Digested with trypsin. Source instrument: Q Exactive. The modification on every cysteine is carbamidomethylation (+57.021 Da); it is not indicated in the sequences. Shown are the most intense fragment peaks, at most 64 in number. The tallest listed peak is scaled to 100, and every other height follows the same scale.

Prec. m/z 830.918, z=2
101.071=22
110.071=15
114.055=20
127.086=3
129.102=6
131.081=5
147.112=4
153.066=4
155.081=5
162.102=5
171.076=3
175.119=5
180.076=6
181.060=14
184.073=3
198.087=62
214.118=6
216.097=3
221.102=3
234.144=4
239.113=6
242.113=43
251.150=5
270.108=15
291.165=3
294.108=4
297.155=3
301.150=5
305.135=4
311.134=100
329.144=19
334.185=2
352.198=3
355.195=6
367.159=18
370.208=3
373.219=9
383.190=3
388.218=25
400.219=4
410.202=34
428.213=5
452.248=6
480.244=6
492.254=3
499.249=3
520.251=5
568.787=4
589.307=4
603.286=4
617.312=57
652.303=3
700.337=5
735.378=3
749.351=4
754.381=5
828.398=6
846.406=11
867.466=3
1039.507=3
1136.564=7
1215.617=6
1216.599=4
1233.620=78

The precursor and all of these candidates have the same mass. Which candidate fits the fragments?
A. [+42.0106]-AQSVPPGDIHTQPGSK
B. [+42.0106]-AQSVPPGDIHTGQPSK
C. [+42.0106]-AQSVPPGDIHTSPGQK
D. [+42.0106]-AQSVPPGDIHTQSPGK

Candidate A: [+42.0106]-AQSVPPGDIHTQPGSK. Matched fragment ions of the b and y series: 15 for A, 13 for B, 12 for C and 13 for D.

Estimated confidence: almost certain, 98%
Labelled peaks:
ion	m/z
y1	147.112
y2	234.144
y3	291.165
y4	388.218
y7	754.381
y8	867.466
y10	1039.507
y11	1136.564
y11++	568.787
y12	1233.620
y12++	617.312
b1	114.055
b2	242.113
b3	329.144
b4	428.213
y1-H2O	129.102
y4-H2O	370.208
y5-NH3	499.249
y12-H2O	1215.617
y12-NH3	1216.599
b3-H2O	311.134
b4-H2O	410.202
b15-NH3++	749.351
a2	214.118
a3	301.150
a4	400.219
internal PG-CO	127.086
internal PG	155.081
internal QS-H2O	198.087
internal QS	216.097
internal HT-H2O	221.102
internal HT	239.113
internal IH	251.150
internal PGD	270.108
internal IHT-H2O	334.185
internal IHT	352.198
internal PPGD	367.159
internal PGDI	383.190
internal PPGDI	480.244
internal PGDIH	520.251
immonium Q	101.071
immonium H	110.071